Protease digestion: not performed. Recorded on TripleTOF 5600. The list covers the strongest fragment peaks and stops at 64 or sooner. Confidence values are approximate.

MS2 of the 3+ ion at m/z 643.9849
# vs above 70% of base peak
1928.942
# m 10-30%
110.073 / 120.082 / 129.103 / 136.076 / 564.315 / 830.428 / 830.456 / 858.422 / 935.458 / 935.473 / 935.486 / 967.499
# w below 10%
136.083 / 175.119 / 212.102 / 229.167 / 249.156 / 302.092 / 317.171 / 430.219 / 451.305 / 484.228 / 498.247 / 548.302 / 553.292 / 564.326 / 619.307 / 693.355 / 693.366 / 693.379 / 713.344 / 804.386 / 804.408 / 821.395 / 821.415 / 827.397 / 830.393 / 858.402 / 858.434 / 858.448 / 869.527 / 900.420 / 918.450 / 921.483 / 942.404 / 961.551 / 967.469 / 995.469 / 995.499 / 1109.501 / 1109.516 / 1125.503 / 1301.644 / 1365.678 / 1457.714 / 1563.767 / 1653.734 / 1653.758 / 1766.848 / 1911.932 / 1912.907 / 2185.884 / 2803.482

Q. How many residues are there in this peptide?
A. Its length is 14 residues.

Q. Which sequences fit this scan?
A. YLDRYFHNQEEFLR (confidence 0.99)

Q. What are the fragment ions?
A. 110.073 is imm H | 120.082 is imm F | 136.076 is imm Y | 175.119 is y1 | 249.156 is a2 | 498.247 is b7++ | 564.315 is y4 | 619.307 is b9++ | 693.355 is y5 | 804.386 is y6-NH3 | 821.415 is y6 | 827.397 is y12++ | 830.428 is a6 | 858.422 is b6 | 918.450 is y7-NH3 | 935.458 is y7 | 967.469 is a7 | 995.469 is b7 | 1109.516 is b8 | 1653.758 is y12 | 1766.848 is y13